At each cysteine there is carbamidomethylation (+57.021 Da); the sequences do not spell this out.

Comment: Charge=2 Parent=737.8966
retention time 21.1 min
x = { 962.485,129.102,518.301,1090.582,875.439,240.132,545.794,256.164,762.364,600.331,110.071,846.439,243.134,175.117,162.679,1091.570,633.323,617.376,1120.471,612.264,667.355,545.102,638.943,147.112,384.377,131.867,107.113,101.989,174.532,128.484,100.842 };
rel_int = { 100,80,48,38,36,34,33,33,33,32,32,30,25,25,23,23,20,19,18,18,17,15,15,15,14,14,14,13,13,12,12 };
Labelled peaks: 175.12 is y1, 243.13 is int. LE, 256.16 is b3, 518.30 is y4, 545.79 is y9 2+, 600.33 is b6, 633.32 is y5, 762.36 is y6, 875.44 is y7, 962.49 is y8, 1090.58 is y9
Candidate peptides:
1. AALEKSLEDTKNR: 99%
Mass error: -0.0 ppm | Matched intensity: 50% | Backbone bonds with an ion: 8 of 12 | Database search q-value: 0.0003 | Source protein: Keratin, type I cytoskeletal 9 (KRT9, P35527) | Species: Homo sapiens | Order not shown by the fragments: A1-L3, T10-N12

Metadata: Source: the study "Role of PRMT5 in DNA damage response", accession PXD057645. The sample material stems from Homo sapiens. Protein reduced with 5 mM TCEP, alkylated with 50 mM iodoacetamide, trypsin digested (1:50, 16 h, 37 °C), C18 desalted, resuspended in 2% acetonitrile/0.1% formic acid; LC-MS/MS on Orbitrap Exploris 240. Conditions of this sample: treatment: untreated. The digestion used trypsin. Instrument: Orbitrap Exploris 240 (fragmentation by HCD).